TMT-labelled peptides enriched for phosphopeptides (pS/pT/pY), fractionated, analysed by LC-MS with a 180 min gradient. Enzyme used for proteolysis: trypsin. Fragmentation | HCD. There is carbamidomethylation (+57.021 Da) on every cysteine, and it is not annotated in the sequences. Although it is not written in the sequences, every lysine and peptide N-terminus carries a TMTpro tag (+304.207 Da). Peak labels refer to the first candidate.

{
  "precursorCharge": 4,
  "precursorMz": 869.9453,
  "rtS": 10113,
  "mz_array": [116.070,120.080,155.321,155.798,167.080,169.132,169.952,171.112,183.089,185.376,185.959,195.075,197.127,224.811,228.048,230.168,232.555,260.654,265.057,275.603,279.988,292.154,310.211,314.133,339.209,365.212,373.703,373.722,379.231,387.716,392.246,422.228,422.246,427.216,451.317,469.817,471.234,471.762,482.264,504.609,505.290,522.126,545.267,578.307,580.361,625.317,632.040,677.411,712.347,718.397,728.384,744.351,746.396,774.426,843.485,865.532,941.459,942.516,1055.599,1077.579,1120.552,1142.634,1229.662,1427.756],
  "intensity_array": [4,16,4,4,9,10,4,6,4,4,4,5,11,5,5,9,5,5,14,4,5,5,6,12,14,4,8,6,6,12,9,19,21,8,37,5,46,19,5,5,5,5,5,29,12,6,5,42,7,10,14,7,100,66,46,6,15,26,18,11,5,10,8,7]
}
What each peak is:
120.080  F immonium
169.132  internal PV-CO
197.127  internal PV
265.057  internal PS(ph)
310.211  internal PVL
314.133  internal PTD
339.209  y3++
373.722  y4-H3PO4++
392.246  b1+
422.246  y5-H3PO4++
427.216  internal PTDL
451.317  y1+
471.234  y5++
578.307  b3+
580.361  y2+
625.317  internal PTPTDL
677.411  y3+
718.397  a5+
728.384  b5-H2O+
746.396  b5+
843.485  y5-H3PO4+
941.459  y5+
942.516  b7+
1055.599  b8+
1077.579  y7-H3PO4+
1142.634  b9+
1229.662  b10+
1427.756  b12+
Peptide candidates:
1. SGEPAPVLSSPTPTDLSTFLSFPS(ph)PEK	firm, 99%
Mods: phosphorylation on S24; Chemical formula: C142[13C]14H245N30[15N]4O52P; Share of listed intensity explained: 67%; Residues the ladder does not order: G2-E3, P4-A5, P6-V7, P11-T12, P13-F22, P23-S24